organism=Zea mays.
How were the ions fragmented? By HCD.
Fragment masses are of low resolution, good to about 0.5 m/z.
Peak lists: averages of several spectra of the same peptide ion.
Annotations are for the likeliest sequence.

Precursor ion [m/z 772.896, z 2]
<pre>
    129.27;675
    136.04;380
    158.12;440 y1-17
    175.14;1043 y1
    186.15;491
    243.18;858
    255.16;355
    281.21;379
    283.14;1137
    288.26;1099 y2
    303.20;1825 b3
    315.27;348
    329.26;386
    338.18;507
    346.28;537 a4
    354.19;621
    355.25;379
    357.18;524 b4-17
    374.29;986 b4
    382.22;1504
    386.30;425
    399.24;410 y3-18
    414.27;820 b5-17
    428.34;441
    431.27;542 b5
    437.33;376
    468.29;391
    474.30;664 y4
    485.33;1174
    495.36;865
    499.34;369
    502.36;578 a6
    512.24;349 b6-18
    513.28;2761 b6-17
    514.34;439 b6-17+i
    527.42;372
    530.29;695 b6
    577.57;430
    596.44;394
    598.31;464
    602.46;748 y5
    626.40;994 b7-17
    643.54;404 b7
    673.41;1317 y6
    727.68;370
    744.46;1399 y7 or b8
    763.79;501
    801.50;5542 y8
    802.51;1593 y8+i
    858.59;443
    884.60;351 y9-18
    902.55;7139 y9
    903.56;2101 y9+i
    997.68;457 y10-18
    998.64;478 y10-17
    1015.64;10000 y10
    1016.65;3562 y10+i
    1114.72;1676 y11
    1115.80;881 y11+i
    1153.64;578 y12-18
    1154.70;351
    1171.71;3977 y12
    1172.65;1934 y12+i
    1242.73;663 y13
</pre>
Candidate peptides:
1. MGNAGVLTGAAQGEIR 99%
PTMs: none | Bonds covered: 11 of 15 | Order not fixed by the main ion series: M1-N3, G9-A10, G13-E14